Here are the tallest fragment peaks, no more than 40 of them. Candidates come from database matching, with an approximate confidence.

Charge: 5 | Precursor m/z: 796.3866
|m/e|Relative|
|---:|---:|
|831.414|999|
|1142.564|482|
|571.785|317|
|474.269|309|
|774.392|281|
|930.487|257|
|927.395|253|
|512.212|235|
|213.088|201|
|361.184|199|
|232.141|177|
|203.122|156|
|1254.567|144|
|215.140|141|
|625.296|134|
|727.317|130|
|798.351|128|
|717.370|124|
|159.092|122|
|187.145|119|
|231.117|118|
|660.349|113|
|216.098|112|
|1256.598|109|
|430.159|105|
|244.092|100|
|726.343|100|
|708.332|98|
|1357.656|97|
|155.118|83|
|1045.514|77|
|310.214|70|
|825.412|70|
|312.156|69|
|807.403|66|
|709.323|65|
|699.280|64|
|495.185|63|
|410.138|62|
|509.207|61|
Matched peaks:
- 159.092: imm. W
- 187.145: int. LT-CO
- 203.122: a2
- 213.088: int. PD
- 215.140: int. LT
- 216.098: int. TN
- 231.117: b2
- 232.141: y2
- 244.092: int. NE
- 312.156: int. PDV
- 361.184: y3
- 410.138: int. MYD
- 430.159: int. NEGE
- 474.269: y4
- 509.207: b4
- 512.212: int. PGNNE
- 571.785: y11^2
- 625.296: int. PGNNEL
- 660.349: y5
- 717.370: y6
- 727.317: b6
- 774.392: y7
- 798.351: b7
- 831.414: y8
- 927.395: b8
- 930.487: y9
- 1045.514: y10
- 1142.564: y11
- 1256.598: y12
- 1357.656: y13
Hits:
- VMYDFAAEPGNNELTVNEGEIITITNPDVGGGWLEGR, probability 0.90
Modifications: none | Calculated monoisotopic mass: 3976.8789 Da | Matched intensity: 88% | Cleavages seen: 17 of 36

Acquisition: Sample from Homo sapiens. Proteins were proteolysed with trypsin. Tandem mass spectra were obtained by HCD.